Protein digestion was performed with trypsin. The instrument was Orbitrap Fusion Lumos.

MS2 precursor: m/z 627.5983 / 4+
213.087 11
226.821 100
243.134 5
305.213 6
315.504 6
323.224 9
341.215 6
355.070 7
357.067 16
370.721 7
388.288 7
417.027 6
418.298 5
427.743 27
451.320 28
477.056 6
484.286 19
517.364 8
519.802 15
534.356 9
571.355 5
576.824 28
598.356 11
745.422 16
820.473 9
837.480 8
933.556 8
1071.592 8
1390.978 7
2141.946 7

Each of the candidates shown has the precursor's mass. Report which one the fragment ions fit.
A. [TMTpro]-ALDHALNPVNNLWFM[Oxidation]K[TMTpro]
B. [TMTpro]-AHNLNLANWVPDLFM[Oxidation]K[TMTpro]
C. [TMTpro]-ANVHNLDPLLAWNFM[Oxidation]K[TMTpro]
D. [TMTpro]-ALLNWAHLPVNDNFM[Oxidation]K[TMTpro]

Chosen: B ([TMTpro]-AHNLNLANWVPDLFM[Oxidation]K[TMTpro]).

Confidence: secure, 99%
Assigned peaks: 576.824 b_8++ | 451.320 y_1 | 427.743 b_5++ | 484.286 b_6++ | 745.422 y_3 | 519.802 b_7++ | 598.356 y_2 | 534.356 y_2-CH4SO | 370.721 b_4++ | 341.215 LNL internal | 305.213 tag ion